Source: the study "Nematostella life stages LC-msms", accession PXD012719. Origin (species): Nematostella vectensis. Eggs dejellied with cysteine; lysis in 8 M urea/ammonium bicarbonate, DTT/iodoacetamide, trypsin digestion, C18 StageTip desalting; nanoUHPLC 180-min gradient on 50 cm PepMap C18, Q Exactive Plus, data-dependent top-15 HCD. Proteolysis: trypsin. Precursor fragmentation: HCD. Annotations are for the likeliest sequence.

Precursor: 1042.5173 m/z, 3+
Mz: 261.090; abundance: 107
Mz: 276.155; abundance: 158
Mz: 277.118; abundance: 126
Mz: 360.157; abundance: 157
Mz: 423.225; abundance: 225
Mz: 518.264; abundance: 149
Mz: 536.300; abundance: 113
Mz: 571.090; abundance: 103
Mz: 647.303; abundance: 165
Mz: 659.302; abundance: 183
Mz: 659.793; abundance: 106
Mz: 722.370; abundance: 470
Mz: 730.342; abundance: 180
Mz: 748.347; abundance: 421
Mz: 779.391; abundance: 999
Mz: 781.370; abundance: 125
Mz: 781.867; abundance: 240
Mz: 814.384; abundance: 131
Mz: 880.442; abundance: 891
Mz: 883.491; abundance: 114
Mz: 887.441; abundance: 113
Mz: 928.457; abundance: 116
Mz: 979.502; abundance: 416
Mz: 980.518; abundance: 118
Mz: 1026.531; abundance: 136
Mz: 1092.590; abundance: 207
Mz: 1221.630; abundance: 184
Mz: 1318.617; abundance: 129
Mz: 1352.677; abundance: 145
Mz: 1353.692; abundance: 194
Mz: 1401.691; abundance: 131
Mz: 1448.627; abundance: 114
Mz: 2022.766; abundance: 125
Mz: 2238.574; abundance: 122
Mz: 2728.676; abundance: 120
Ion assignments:
y2+: 276.155
y3+: 423.225
y4+: 536.300
y6+: 722.370
y7+: 779.391
y8+: 880.442
y9+: 979.502
y10+: 1092.590
y11+: 1221.630
y12+: 1352.677
b5+: 518.264
b6+: 647.303
b7+: 748.347
b13+: 1448.627
b7-H2O+: 730.342
int. EM: 261.090
int. FE: 277.118
int. VME: 360.157
y12+ iso1: 1353.692
Match: LADAFETPSQQEMILVMELVTGGELFEK
Confidence: 99%
Competing matches: none found
Modifications: none
Theoretical neutral mass: 3124.5348 Da
Mass error: -1.5 ppm
Matched intensity: 72%
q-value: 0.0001
Order not shown by the fragments: L1-F5, P8-M13, I14-V16, G23-E24, E27-K28